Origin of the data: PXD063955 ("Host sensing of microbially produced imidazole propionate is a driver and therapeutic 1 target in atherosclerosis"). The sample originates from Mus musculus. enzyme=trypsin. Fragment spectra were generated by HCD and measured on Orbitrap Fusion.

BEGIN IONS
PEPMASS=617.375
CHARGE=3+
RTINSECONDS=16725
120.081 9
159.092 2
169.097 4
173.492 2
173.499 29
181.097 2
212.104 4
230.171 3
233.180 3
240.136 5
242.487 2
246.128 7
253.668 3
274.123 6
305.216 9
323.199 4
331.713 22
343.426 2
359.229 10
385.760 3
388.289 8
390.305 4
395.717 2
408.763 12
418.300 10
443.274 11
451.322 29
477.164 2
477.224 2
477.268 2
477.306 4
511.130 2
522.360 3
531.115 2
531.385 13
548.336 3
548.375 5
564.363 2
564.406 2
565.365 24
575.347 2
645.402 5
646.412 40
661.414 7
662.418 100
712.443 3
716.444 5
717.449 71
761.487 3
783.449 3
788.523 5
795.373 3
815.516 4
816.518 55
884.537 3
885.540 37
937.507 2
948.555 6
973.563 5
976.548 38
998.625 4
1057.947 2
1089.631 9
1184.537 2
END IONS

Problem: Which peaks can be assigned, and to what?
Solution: y1 451.322, y2 565.365, y3 662.418, y3(2+) 331.713, y4 761.487, b1 418.300, b2 531.385, b3 646.412, b4 717.449, b5 816.518, b6 976.548, b7 1089.631, y2-NH3 548.336, y3-NH3(2+) 323.199, a1 390.305, a5 788.523, a6 948.555, int PN 212.104, int C[Carbamidomethyl]L-CO 246.128, int C[Carbamidomethyl]L 274.123, intact tag 305.216

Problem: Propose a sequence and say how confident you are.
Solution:
1. [TMTpro]-LLDAVC[Carbamidomethyl]LVPNK[TMTpro] - 0.99

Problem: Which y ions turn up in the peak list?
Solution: y1, y2, y3 and y4.

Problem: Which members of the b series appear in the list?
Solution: b1, b2, b3, b4, b5, b6 and b7.

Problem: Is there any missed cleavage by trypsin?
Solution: The peptide contains none.

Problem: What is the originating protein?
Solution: Testis-expressed protein 30 (Tex30, Q3TUU5), residues 16 to 26.